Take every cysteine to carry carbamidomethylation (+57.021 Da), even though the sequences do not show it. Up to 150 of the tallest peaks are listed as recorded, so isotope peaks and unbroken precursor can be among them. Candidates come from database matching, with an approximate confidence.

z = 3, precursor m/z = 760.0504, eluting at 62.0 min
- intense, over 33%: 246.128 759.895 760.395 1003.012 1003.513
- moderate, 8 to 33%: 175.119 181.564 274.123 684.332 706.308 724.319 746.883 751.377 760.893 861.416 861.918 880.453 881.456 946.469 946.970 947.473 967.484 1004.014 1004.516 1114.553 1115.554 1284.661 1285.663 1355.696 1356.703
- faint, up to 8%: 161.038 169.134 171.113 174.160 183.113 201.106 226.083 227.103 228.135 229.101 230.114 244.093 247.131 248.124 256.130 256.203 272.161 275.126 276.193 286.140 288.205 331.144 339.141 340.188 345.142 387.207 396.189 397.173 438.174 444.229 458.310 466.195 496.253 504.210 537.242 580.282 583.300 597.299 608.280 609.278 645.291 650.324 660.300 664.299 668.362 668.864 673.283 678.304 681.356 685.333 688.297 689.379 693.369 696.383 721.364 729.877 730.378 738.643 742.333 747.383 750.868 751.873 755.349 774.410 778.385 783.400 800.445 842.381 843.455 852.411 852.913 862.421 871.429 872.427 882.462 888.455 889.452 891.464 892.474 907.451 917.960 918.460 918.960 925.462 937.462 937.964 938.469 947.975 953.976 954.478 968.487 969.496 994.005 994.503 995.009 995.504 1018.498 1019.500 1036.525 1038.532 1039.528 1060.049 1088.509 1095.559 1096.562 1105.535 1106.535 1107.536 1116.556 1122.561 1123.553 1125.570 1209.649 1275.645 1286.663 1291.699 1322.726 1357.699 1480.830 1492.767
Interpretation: CILGIGGDHAK(ac)FSPVSTASYR (prob. 99%)
Share of listed intensity explained: 55% | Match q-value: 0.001 | Source protein: DNA-directed RNA polymerases I and III subunit RPAC1 (RPC40, P07703) | Taxon: Saccharomyces cerevisiae | Neutral mass: 2277.129 Da | Specificity: one end was not made by the enzyme
Assigned peaks: 175.119 (y1) | 496.253 (y4) | 597.299 (y5) | 684.332 (y6) | 783.400 (y7) | 880.453 (y8) | 967.484 (y9) | 1114.553 (y10) | 1284.661 (y11) | 1355.696 (y12) | 1492.767 (y13) | 746.883 (y13++) | 861.416 (y16++) | 917.960 (y17++) | 946.469 (y18++) | 1003.012 (y19++) | 274.123 (b2) | 387.207 (b3) | 444.229 (b4) | 852.411 (y16-H2O++) | 937.462 (y18-H2O++) | 994.005 (y19-H2O++) | 918.460 (b18-H2O++) | 246.128 (a2) | 171.113 (internal LG) | 228.135 (internal GIG) | 247.131 (a2 M+1) | 275.126 (b2 M+1) | 685.333 (y6 M+1) | 747.383 (y13++ M+1) | 852.913 (y16-H2O++ M+1) | 861.918 (y16++ M+1) | 862.421 (y16++ M+2) | 881.456 (y8 M+1) | 882.462 (y8 M+2) | 918.960 (b18-H2O++ M+1) | 937.964 (y18-H2O++ M+1) | 938.469 (y18-H2O++ M+2) | 946.970 (y18++ M+1) | 947.473 (y18++ M+2) | 947.975 (y18++ M+3) | 968.487 (y9 M+1) | 969.496 (y9 M+2) | 994.503 (y19-H2O++ M+1) | 995.009 (y19-H2O++ M+2) | 995.504 (y19-H2O++ M+3) | 1003.513 (y19++ M+1) | 1004.014 (y19++ M+2) | 1004.516 (y19++ M+3) | 1115.554 (y10 M+1) | 1116.556 (y10 M+2) | 1285.663 (y11 M+1) | 1286.663 (y11 M+2) | 1356.703 (y12 M+1) | 1357.699 (y12 M+2)

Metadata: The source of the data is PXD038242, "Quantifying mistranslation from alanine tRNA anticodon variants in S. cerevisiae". Species: Saccharomyces cerevisiae. Sample conditions: material: cells; medium: medium lacking leucine and uracil. Proteins were proteolysed with trypsin. Instrument = Orbitrap Eclipse; fragmentation = HCD.